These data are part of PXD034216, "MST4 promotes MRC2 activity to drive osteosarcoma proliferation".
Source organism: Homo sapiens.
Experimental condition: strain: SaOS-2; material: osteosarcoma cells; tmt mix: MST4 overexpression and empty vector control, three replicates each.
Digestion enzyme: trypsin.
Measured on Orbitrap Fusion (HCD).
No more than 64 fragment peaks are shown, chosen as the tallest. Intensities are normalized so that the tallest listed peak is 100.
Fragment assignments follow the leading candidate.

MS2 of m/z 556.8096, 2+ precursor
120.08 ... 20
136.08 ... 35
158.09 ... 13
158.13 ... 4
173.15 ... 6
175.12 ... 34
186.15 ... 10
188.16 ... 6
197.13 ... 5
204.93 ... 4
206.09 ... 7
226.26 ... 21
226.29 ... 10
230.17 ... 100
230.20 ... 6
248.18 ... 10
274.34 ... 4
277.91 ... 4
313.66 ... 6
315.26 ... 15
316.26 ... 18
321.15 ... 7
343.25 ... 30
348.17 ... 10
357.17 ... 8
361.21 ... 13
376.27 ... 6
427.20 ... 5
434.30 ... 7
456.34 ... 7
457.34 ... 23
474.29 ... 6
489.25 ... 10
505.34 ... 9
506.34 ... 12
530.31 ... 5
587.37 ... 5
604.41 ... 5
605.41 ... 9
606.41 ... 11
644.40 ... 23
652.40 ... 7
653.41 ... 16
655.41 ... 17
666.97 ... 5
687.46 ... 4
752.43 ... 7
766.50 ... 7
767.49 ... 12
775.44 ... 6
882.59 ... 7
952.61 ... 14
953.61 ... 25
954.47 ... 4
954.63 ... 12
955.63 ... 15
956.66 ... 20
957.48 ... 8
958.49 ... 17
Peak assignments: 175.12 y1 +R | 361.21 b1 +(tmt)-M | 474.29 b2 +L | 587.37 b3 +L | 644.40 b4 +G | 775.44 b5 +M | 158.09 y1-17 | 321.15 y2-17 | 136.08 Imm-Y | 230.17 cleaved tag
Call: (tmt)-MLLGMYR (98%)
Modifications: a TMT 6/10/11-plex tag on the N-terminus
Chemical formula: C47[13C]4H86N11[15N]O11S2
Calculated monoisotopic mass: 1111.6085 Da
Precursor mass error: -3.5 ppm
Explained intensity: 32%
Bond coverage: 6 of 6
Organism: Homo sapiens
Precursor neutral mass: 1111.605 Da